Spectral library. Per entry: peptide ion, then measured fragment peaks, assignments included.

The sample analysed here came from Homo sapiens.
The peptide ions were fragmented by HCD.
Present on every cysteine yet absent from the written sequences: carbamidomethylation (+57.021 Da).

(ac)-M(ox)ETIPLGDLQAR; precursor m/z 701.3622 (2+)
120.082 1
136.077 2
175.120 3 y1
183.151 2 internal IP-CO
185.093 1
190.055 26 b1
203.104 1 internal ET-CO
211.146 1 internal IP
213.089 5 internal ET-H2O
231.099 2 internal ET
246.158 1 y2
250.055 1
255.099 1 b2-CH4SO
272.174 2
284.010 1
315.043 4
319.099 4 b2
326.174 3
338.137 2
361.087 3
374.140 1
374.215 2 y3
376.120 3
383.197 2 internal PLGD
384.124 2
392.151 1 a3
402.136 38 b3-H2O
420.147 11 b3
435.247 5 y8++
471.269 1
487.226 2
487.303 8 y4
515.222 11 b4-H2O
600.314 2
633.309 1
642.364 3
659.353 6 y6
689.228 2
713.401 3
740.888 6
772.432 3 y7
784.428 3
851.480 2 y8-H2O
852.461 3 y8-NH3
869.491 100 y8
912.496 2
982.576 4 y9
1041.548 2
1083.623 2 y10
1212.668 3 y11
P(correct): 0.99

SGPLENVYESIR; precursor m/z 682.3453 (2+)
115.087 6
116.071 2
127.087 4 internal GP-CO
136.076 1 imm Y
145.061 2 b2
155.081 6 internal GP
158.092 3 y1-NH3
173.128 3
175.119 17 y1
183.149 48 internal PL-CO
186.124 1
196.108 1
211.144 20 internal PL
213.123 3
214.119 2 a3
224.103 9 b3-H2O
229.154 3
240.170 4
242.113 39 b3
243.135 1 internal LE
250.153 1
268.165 3 internal GPL
271.176 1 y2-NH3
280.129 1
288.202 5 y2
293.114 2 internal YE
308.123 6
309.192 2
325.151 3 internal ENV-H2O
326.135 1
327.202 17 a4
334.176 3
337.187 8 b4-H2O
340.186 18 internal PLE
342.165 1
343.163 1 internal ENV
353.145 3
355.198 5 b4
358.207 4 y3-NH3
362.133 1
375.234 36 y3
377.182 1 internal NVY
393.213 3
397.207 2 internal GPLE
409.209 3
411.224 4
420.224 6
421.213 1
437.205 3
438.236 4
450.160 1
454.229 6 internal PLEN
456.244 3 a5
466.228 8 b5-H2O
484.240 5 b5
486.268 3 y4-H2O
487.251 2 y4-NH3
504.278 21 y4
525.303 3
535.248 1
536.272 1
553.293 4 internal PLENV
563.246 3
581.257 7 b6-NH3
601.315 1 y10-H2O++
601.810 3 y10-NH3++
610.320 11 y10++
649.325 1 y5-H2O
650.319 4 y5-NH3
652.333 2
662.317 2
667.340 97 y5
680.320 4 b7-NH3
697.354 1 b7
766.408 35 y6
862.446 1 y7-H2O
863.425 10 y7-NH3
880.451 100 y7
991.484 16 y8-H2O
992.473 11 y8-NH3
1009.493 87 y8
1020.467 3
1122.578 23 y9
1133.546 2
1219.634 3 y10
P(correct): 0.99